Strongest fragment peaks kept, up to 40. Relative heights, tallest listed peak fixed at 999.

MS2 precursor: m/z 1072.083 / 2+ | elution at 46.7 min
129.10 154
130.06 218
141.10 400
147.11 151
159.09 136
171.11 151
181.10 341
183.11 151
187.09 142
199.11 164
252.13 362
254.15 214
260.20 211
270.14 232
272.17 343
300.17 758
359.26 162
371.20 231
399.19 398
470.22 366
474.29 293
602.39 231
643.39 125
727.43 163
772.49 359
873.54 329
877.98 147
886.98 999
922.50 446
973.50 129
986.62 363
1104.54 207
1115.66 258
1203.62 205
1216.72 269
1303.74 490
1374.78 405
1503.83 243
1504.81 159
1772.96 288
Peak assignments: {"129.10": "y1-H2O", "147.11": "y1", "159.09": "imm. W", "171.11": "int GL", "181.10": "int PT-H2O", "199.11": "int PT", "252.13": "int APT-H2O", "260.20": "y2", "270.14": "int APT", "272.17": "a2", "300.17": "b2", "359.26": "y3", "371.20": "b3", "399.19": "int PTAE", "470.22": "int PTAEA", "474.29": "y4", "602.39": "y5", "772.49": "y7", "873.54": "y8", "877.98": "y17-H2O++", "886.98": "y17++", "922.50": "y18++", "986.62": "y9", "1115.66": "y10", "1216.72": "y11", "1303.74": "y12", "1374.78": "y13", "1503.83": "y14", "1772.96": "y17"}
ID: IWAPTAEASTELTGLKDVIK, high, 99%
Bond coverage: 15 of 19
Source protein: DDB1- and CUL4-associated factor 8 (DCAF8, Q5TAQ9)
Position in protein: 504-523
Species: Homo sapiens

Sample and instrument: The origin of the sample is Homo sapiens. enzyme=trypsin. Fragmentation method: HCD.